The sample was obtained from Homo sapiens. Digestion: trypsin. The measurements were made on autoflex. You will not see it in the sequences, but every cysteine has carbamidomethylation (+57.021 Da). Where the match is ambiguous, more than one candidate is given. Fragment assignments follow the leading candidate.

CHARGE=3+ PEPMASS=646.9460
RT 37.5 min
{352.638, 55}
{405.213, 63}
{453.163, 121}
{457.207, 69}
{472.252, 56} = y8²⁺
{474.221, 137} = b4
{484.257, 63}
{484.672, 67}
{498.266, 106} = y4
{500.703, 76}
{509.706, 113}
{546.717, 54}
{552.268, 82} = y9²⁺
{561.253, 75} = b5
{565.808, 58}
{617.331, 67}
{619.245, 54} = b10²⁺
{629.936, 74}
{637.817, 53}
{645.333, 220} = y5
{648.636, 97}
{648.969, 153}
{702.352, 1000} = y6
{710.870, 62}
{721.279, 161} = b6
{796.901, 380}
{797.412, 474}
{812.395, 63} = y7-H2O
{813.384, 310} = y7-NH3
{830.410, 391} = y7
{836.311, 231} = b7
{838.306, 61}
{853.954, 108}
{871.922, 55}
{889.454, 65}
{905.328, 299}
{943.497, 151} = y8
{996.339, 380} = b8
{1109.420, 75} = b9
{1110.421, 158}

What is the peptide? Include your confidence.
#1 KESESCDCLQGFQLTH 99%

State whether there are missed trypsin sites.
Uncut after K1; total 1.